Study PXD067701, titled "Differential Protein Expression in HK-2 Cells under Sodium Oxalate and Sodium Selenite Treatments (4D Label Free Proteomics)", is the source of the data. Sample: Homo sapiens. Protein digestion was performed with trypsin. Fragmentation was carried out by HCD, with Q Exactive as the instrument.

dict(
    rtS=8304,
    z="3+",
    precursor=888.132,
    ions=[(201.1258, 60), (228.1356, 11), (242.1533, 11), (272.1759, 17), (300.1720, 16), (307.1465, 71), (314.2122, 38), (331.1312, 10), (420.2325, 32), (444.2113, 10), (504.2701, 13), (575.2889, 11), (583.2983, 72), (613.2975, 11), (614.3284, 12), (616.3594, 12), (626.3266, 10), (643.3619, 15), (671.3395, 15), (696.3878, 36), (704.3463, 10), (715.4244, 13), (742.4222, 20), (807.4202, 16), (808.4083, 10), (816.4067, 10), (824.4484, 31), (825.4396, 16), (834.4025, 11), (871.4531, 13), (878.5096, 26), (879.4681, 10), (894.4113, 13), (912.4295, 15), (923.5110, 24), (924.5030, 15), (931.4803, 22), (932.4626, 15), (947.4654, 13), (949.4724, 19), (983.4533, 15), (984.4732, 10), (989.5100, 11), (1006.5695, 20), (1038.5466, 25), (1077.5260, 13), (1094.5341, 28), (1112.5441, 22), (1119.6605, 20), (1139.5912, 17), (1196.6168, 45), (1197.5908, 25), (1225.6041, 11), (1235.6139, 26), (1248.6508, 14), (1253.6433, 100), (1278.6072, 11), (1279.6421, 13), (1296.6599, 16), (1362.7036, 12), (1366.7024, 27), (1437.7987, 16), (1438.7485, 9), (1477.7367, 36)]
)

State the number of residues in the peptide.
24 residues long.

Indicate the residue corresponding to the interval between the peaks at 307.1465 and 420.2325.
Between the peaks lies a gap of 113.0860, matching leucine or isoleucine (L/I), for which the residue mass is 113.0841.

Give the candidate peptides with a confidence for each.
SLIFDQSGTYLALGGTDVQIYIC[+57.0215]K (very strong, 99%)

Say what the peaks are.
201.1258 b2; 228.1356 int. VQ; 242.1533 int. QI; 307.1465 y2; 314.2122 b3; 331.1312 int. DQS; 420.2325 y3; 444.2113 int. TDVQ; 583.2983 y4; 696.3878 y5; 807.4202 y6-NH3; 824.4484 y6; 923.5110 y7; 931.4803 b9-H2O; 932.4626 b9-NH3; 949.4724 b9; 1038.5466 y8; 1094.5341 b10-H2O; 1112.5441 b10; 1139.5912 y9; 1196.6168 y10; 1225.6041 b11; 1235.6139 y11-H2O; 1253.6433 y11; 1279.6421 b12-NH3; 1296.6599 b12; 1366.7024 y12

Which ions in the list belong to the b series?
b2, b3, b9, b10, b11 and b12.

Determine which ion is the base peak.
The ion y11 accounts for m/z 1253.6433: the last 11 residues (GGTDVQIYICK), charge 1+.

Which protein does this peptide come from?
Pre-mRNA-processing factor 19 (PRPF19, Q9UMS4), residues 440 to 463.

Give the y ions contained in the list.
y2, y3, y4, y5, y6, y7, y8, y9, y10, y11 and y12.